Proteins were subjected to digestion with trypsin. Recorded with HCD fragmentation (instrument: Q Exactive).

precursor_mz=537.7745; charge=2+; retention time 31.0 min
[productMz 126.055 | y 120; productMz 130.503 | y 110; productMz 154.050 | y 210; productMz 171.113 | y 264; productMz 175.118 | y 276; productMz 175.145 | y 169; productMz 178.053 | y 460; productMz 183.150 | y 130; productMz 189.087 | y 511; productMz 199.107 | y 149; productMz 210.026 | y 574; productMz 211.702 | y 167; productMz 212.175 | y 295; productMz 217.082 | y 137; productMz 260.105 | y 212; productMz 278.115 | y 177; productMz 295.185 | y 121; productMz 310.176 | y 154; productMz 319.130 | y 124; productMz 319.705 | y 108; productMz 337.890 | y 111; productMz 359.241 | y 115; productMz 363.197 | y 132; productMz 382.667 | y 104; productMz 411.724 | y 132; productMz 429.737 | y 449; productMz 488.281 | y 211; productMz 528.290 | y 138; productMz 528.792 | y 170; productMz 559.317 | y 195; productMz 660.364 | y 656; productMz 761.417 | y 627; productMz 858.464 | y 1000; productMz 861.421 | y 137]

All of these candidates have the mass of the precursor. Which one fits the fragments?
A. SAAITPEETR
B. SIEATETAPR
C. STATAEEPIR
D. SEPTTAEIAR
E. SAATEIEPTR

Answer: D

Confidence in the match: 0.99
Fragment matches:
171.113	int PT-CO
175.118	y1
189.087	a2
199.107	int PT
217.082	b2
359.241	y3
429.737	y8(2+)
488.281	y4
559.317	y5
660.364	y6
761.417	y7
858.464	y8